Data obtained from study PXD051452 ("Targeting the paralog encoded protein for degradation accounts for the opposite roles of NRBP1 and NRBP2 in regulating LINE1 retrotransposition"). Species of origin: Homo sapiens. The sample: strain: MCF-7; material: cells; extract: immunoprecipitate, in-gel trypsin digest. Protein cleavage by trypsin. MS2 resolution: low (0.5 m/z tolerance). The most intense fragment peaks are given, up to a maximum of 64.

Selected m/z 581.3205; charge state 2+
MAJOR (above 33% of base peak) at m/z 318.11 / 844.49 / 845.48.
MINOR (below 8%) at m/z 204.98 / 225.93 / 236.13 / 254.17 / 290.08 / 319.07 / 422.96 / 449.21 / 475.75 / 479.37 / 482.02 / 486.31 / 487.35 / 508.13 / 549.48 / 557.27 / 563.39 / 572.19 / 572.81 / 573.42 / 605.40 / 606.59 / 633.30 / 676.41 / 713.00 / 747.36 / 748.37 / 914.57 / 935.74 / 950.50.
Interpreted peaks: 605.40 is y5+, 676.41 is y6+, 844.49 is y8+, 422.96 is y8++, 204.98 is b2+, 318.11 is b3+, 557.27 is b6+, 290.08 is a3+, 845.48 is y8+ isotope
Top candidate: M(ox)GLPAAPFLTK
Chance of being right: 99%
Modifications: oxidation on M1
Formula: C54H88N12O14S
Explained intensity: 79%
Protein match: Ataxin-1 (ATXN1, P54253)
Species: Homo sapiens
Order not shown by the fragments: M1-G2, P4-A5, P7-K11